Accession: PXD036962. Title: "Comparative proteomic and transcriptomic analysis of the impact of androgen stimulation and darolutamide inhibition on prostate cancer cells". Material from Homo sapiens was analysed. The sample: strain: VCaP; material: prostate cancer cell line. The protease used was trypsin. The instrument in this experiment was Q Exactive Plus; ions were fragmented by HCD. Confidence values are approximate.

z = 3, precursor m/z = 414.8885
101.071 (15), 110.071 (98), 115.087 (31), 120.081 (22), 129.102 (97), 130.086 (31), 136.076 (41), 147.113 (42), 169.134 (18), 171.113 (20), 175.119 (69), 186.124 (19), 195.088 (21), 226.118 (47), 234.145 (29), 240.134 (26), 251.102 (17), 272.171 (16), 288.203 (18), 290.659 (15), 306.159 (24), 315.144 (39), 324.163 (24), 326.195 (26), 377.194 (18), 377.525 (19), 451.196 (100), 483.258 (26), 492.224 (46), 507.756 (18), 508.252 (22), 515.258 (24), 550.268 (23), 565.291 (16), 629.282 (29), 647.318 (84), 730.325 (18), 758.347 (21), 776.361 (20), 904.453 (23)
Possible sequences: {"LPQKEPVGC[Carbamidomethyl]SK": 0.99}
Mods: carbamidomethylation on C9
Elemental formula: C53H91N15O17S
Theoretical neutral mass: 1241.6438 Da
Precursor error: -0.1 ppm
Matched intensity: 48%
Cleavages seen: 8 of 10
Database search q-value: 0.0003
Source protein: NHS-like protein 3 (NHSL3, Q9P206)
Protein positions: 796-806
Precursor neutral mass: 1241.644 Da
Order not shown by the fragments: P2-Q3, G8-C9
What each peak is:
101.071: Imm-Q
129.102: y1-H2O
130.086: y1-NH3
147.113: y1
234.145: y2
324.163: y6(2+)
377.194: y10(3+)
377.525: y10(3+) iso1
451.196: y4
483.258: internal PQKE
507.756: y9-H2O(2+)
508.252: y9-NH3(2+)
550.268: y5
565.291: y10(2+)
647.318: y6
758.347: y7-H2O
776.361: y7
904.453: y8